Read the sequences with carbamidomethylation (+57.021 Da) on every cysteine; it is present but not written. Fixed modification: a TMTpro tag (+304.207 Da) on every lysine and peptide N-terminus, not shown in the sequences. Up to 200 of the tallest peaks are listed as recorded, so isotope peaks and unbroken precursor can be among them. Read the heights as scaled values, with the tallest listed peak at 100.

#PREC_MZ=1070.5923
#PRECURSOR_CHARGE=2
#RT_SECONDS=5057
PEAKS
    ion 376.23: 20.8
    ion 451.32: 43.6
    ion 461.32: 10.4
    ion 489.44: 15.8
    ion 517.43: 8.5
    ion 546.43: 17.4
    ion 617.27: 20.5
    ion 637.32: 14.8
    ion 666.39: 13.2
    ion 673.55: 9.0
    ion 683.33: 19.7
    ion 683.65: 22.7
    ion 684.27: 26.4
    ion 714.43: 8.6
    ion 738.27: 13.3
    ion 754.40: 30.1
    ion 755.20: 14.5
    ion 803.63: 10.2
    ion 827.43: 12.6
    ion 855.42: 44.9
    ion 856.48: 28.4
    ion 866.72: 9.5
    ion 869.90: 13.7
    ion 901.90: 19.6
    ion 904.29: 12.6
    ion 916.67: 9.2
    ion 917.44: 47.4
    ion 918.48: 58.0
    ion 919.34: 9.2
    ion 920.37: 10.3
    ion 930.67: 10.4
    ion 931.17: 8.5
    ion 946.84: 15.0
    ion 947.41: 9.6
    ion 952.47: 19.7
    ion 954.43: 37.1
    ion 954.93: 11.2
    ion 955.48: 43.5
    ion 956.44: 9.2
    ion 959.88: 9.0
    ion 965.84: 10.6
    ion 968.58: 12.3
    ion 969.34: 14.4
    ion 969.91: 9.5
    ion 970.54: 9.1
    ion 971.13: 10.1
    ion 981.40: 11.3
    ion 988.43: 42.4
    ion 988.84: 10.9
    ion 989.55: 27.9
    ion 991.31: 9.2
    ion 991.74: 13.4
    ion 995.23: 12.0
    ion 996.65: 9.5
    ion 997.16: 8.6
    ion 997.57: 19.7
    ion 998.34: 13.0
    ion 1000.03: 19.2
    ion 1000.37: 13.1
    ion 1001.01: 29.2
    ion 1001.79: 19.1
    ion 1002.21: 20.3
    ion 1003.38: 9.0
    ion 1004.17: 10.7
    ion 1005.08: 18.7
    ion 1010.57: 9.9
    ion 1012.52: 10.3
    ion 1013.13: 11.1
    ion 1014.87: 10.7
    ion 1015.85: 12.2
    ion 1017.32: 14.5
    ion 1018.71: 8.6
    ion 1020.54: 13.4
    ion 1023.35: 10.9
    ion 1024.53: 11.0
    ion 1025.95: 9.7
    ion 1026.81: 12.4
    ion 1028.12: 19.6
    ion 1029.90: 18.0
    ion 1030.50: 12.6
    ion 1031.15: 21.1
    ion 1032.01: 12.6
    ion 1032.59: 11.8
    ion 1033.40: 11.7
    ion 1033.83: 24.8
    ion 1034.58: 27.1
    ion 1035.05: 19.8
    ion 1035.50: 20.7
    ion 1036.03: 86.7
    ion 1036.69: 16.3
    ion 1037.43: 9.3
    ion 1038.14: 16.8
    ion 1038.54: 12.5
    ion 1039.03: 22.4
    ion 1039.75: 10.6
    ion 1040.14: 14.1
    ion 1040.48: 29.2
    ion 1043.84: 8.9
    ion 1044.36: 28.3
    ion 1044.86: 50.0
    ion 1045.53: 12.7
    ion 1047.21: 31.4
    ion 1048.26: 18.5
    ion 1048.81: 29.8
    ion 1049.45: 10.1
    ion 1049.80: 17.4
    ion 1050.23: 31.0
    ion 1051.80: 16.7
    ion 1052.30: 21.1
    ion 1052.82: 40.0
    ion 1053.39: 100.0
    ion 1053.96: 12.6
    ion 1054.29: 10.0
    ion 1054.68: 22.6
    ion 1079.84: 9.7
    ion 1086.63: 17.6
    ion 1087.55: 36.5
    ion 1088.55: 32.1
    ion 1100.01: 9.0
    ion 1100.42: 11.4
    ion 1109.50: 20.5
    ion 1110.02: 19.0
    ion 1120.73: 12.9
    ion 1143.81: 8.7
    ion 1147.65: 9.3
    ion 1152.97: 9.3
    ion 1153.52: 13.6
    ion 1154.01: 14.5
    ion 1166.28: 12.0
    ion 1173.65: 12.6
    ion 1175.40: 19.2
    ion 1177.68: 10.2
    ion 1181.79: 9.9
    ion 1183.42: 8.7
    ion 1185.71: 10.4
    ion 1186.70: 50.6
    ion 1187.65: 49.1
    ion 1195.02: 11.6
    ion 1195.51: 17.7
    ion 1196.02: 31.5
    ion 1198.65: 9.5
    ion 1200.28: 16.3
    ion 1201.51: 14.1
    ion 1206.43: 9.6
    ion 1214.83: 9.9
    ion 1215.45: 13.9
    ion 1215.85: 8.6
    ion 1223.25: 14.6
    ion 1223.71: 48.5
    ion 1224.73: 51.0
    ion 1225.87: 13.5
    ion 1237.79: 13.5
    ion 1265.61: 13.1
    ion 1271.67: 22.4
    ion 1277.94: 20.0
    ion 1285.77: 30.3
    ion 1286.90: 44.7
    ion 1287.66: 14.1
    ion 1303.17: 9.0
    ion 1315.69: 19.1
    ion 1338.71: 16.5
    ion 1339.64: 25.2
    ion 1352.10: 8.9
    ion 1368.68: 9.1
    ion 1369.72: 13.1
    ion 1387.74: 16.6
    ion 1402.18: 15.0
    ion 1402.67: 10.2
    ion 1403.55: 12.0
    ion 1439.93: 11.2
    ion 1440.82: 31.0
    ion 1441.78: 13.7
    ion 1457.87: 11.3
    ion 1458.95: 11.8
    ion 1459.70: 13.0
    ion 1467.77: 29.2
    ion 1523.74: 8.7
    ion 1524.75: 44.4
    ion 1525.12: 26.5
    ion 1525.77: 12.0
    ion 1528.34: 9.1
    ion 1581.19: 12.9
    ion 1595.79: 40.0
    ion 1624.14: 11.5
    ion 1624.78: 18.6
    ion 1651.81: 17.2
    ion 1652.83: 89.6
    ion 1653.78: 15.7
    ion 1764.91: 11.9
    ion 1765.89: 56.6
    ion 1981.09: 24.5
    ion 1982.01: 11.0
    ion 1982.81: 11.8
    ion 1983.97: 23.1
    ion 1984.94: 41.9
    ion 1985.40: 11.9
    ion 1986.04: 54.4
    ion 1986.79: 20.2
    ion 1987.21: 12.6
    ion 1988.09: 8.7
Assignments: b1 at 376.23 | a2 at 461.32 | b3 at 546.43 | b4 at 617.27 | y5 at 683.33 | y6 at 754.40 | y6 M+1 at 755.20 | y7 at 855.42 | y7 M+1 at 856.48 | b8 at 917.44 | y8 at 954.43 | b9 at 988.43 | y9 at 1053.39 | b10 at 1087.55 | b11 at 1186.70 | y11 at 1223.71 | b12 at 1285.77 | y12 at 1338.71 | b13-H2O at 1368.68 | y15 at 1523.74 | y17 at 1651.81 | y18 at 1764.91
Rank 1: ALGAGGADAVVVTAPFYTR
Reliability: 99%
Error: +2.4 ppm | Explained intensity: 17% | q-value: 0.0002 | Source protein: 4-hydroxy-tetrahydrodipicolinate synthase (KY5_2638, A0A291Q818) | Observed mass: 2139.170 Da

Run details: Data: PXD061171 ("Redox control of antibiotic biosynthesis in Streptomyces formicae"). Organism: Streptomyces formicae. Recorded for this sample: material: whole-cell biomass; medium: SFM agar; time: 5 days growth. The protein sample was treated with trypsin for digestion. Spectra were recorded on Orbitrap Eclipse using CID fragmentation. MS2 resolution: low (0.5 m/z tolerance).